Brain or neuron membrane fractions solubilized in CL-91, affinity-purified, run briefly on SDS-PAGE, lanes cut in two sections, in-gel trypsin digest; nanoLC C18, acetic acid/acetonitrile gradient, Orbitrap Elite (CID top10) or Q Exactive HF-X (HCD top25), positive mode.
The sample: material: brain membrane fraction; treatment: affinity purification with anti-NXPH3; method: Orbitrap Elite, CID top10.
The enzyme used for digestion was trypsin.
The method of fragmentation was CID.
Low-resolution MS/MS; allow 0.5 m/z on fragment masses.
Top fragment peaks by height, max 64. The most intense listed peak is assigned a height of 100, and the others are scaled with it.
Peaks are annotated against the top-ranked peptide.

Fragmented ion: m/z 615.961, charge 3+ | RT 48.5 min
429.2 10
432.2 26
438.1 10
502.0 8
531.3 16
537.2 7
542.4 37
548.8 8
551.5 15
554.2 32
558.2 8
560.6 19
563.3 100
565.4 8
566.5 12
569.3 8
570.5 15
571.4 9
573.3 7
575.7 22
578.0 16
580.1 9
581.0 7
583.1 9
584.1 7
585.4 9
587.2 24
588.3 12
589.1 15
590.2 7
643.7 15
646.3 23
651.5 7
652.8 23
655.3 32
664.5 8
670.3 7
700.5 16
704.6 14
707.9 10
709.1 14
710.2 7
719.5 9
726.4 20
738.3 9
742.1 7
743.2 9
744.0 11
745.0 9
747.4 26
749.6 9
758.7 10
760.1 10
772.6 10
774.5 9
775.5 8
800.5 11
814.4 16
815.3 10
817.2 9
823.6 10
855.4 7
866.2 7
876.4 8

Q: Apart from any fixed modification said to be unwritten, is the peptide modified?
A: No modifications to list.

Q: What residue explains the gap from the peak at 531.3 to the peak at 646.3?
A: The spacing comes out at 115.0. That corresponds to aspartate (D), residue mass 115.0.

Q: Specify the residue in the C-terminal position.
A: Arginine (R)

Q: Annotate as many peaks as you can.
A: y3 +EQR (432.2), y4 +V (531.3), y5 +D (646.3), y6 +T (747.4), y7 +E (876.4), y11²⁺ (652.8), y14²⁺ +EVI (823.6), b4 (429.2), b5 +I (542.4), b6 +L (655.3), b7 +A (726.4), b8 +E (855.4), b13²⁺ (707.9), b14²⁺ +E (772.6)

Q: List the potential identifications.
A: AEEVILAEDETDVEQR
Reliability: near certain

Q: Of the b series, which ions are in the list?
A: b4, b5, b6, b7, b8, b13 and b14.

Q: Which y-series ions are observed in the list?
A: y3, y4, y5, y6, y7, y11 and y14.

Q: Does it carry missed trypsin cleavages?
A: No missed cleavages.

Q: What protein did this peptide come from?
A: Voltage-dependent P/Q-type calcium channel subunit alpha-1A (Cacna1a, P97445, Mus musculus), residues 401 to 416; number of other genes with the same peptide: 1.